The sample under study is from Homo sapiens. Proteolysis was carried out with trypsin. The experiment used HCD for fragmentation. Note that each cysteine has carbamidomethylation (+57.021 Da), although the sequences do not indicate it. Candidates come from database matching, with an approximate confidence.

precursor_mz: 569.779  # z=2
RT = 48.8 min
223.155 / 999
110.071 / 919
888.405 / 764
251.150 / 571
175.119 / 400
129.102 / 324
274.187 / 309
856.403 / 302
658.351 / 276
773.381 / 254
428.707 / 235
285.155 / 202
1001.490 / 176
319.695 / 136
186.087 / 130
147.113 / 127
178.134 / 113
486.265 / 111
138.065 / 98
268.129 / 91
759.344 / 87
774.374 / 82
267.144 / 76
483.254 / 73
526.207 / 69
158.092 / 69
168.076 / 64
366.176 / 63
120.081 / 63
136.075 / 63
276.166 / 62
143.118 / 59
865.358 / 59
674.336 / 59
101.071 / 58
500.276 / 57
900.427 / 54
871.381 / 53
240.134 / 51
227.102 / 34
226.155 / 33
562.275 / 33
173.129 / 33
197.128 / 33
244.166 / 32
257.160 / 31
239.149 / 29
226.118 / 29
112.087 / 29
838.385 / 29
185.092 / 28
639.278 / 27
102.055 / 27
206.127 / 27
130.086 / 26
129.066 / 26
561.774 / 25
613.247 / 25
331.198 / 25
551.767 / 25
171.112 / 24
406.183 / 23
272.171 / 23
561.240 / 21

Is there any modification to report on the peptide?
Yes, it carries deamidation on N3.

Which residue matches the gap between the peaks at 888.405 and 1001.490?
Gap 113.085: leucine or isoleucine (L/I), residue mass 113.084.

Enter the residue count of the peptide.
Number of residues: 10.

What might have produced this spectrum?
{"HIN[Deamidated]DSAPEVR": "99%"}

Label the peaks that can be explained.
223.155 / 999 a2
110.071 / 919 immonium H
888.405 / 764 y8
251.150 / 571 b2
175.119 / 400 y1
129.102 / 324 none
274.187 / 309 y2
856.403 / 302 none
658.351 / 276 y6
773.381 / 254 y7
428.707 / 235 none
285.155 / 202 none
1001.490 / 176 y9
319.695 / 136 none
186.087 / 130 none
147.113 / 127 none
178.134 / 113 none
486.265 / 111 none
138.065 / 98 none
268.129 / 91 none
759.344 / 87 none
774.374 / 82 none
267.144 / 76 none
483.254 / 73 y4-NH3
526.207 / 69 none
158.092 / 69 y1-NH3
168.076 / 64 none
366.176 / 63 b3
120.081 / 63 none
136.075 / 63 none
276.166 / 62 none
143.118 / 59 none
865.358 / 59 none
674.336 / 59 none
101.071 / 58 none
500.276 / 57 none
900.427 / 54 none
871.381 / 53 y8-NH3
240.134 / 51 none
227.102 / 34 PE internal
226.155 / 33 none
562.275 / 33 none
173.129 / 33 none
197.128 / 33 none
244.166 / 32 none
257.160 / 31 y2-NH3
239.149 / 29 none
226.118 / 29 none
112.087 / 29 immonium R-NH3
838.385 / 29 none
185.092 / 28 none
639.278 / 27 b6
102.055 / 27 immonium E
206.127 / 27 none
130.086 / 26 none
129.066 / 26 none
561.774 / 25 none
613.247 / 25 none
331.198 / 25 none
551.767 / 25 none
171.112 / 24 none
406.183 / 23 none
272.171 / 23 none
561.240 / 21 none